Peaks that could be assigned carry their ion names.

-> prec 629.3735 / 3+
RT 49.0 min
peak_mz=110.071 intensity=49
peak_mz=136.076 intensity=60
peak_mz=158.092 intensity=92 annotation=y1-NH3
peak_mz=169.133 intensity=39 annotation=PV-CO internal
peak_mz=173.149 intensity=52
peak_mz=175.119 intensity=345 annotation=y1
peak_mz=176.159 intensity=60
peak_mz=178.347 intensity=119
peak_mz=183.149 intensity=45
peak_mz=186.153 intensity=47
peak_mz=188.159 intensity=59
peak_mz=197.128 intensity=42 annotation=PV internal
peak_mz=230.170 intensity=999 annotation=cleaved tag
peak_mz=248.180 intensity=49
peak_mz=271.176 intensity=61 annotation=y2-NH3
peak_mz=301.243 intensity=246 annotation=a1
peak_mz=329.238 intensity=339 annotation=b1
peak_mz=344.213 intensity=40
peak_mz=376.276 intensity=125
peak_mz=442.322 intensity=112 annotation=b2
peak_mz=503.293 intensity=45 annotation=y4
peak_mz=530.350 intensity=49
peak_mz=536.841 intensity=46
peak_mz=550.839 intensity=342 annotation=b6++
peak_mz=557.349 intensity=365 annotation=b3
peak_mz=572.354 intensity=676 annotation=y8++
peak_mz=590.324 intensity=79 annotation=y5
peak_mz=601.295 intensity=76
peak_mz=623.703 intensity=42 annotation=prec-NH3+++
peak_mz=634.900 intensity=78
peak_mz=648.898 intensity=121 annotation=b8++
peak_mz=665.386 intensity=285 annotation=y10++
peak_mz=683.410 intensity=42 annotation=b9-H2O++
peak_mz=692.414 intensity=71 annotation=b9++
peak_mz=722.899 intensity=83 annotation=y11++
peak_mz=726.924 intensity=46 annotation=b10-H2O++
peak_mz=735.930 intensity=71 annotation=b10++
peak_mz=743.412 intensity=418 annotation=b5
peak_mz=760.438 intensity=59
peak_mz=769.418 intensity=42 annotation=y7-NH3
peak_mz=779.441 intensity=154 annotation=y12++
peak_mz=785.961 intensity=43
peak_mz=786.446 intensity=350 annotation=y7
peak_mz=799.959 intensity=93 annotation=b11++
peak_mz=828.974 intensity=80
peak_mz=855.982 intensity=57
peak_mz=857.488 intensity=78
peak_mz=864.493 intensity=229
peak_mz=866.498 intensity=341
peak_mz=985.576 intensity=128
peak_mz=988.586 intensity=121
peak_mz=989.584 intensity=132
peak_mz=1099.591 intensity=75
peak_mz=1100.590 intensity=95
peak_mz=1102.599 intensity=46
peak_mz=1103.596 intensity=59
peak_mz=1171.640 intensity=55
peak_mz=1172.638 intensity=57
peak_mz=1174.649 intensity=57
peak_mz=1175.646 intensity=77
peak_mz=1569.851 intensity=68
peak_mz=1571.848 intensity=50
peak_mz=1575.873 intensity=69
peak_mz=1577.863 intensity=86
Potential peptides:
- [+229.1629]-VIDADK[+229.1629]PVSSQLR [0.99]
Modified residues: a TMT 6/10/11-plex tag on the N-terminus and a TMT 6/10/11-plex tag on K6 | Molecular formula: C77[13C]8H146N20[15N]2O25 | Calculated mass: 1885.1039 Da | Error: -2.7 ppm | Share of listed intensity explained: 65% | Backbone bonds with an ion: 10 of 12 | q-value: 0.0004 | Observed mass: 1885.099 Da | Stretches of unproven order: A4-D5, P7-V8

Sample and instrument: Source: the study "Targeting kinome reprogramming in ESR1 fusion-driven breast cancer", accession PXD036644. Species listed for the study: Homo sapiens and Mus musculus. The sample: material: patient-derived xenograft tumor; clinical group: ER-positive breast cancer; fraction: 05. Protease: trypsin. Instrument: LTQ Orbitrap, HCD.